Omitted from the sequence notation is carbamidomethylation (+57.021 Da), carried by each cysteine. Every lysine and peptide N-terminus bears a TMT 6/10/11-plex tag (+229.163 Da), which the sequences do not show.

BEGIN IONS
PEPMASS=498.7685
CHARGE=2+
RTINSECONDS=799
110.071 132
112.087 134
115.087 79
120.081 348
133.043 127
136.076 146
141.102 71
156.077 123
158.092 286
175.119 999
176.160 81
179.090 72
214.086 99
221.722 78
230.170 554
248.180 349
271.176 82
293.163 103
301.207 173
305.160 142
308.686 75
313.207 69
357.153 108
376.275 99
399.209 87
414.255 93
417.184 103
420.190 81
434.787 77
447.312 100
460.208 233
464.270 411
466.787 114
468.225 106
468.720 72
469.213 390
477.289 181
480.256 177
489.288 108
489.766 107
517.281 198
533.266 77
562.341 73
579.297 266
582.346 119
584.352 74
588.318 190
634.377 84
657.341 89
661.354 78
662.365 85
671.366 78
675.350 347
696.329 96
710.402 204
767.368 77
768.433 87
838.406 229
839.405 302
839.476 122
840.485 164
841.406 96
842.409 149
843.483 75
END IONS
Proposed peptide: ASEASFR (prob. 0.98)
Molecular formula: C40[13C]4H70N11[15N]O14
Intensity explained: 38%
Explained peaks:
- 175.119: y1
- 480.256: y4
- 696.329: y6
- 301.207: b1
- 517.281: b3
- 588.318: b4
- 675.350: b5
- 158.092: y1-NH3
- 305.160: y2-NH3
- 657.341: b5-H2O
- 489.288: a3
- 489.766: p-H2O++
- 112.087: immonium R-NH3
- 120.081: immonium F
- 230.170: whole tag

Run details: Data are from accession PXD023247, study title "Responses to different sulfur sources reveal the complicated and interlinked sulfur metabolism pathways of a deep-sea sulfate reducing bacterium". The origin of the sample is Oceanidesulfovibrio marinus. The proteins were cleaved with trypsin. Run on Q Exactive Plus, fragmented with HCD.